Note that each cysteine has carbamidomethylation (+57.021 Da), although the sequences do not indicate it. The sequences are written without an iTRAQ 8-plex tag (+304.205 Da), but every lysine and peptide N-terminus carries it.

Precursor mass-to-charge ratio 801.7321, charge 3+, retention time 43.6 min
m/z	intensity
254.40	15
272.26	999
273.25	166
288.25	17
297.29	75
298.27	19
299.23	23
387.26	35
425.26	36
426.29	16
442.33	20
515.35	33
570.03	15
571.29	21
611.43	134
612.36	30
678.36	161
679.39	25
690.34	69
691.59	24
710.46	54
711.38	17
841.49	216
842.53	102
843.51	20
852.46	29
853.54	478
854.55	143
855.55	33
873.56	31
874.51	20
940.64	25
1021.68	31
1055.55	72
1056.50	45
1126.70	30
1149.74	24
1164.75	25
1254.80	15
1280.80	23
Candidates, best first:
#1 GSQLYPAQQADVYYQDPR 99%
Mods: only the fixed ones
Theoretical neutral mass: 2402.1809 Da
Precursor mass error: -2.7 ppm
Explained intensity: 74%
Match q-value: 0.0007
Protein: RING-type E3 ubiquitin transferase (Rc3h1, A0A8I5ZR20)
Observed mass: 2402.174 Da
Order not fixed by the main ion series: G1-L4, P6-A7, P17-R18
Interpreted peaks: [(272.26, "y2"), (387.26, "y3"), (515.35, "y4"), (678.36, "y5"), (679.39, "y5 M+1"), (690.34, "b4"), (841.49, "y6"), (842.53, "y6 M+1"), (853.54, "b5"), (854.55, "b5 M+1"), (940.64, "y7"), (1021.68, "b7"), (1055.55, "y8"), (1056.50, "y8 M+1"), (1126.70, "y9"), (1149.74, "b8")]

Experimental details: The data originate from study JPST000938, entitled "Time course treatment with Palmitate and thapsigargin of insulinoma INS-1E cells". The sample derives from Rattus rattus. Conditions of this sample: material: INS-1E insulinoma cells; strain: INS-1E. Cleavage enzyme: trypsin. Fragmentation by CID; spectra measured on LTQ Orbitrap Velos. Fragments were measured at unit resolution, so match them within 0.5 m/z.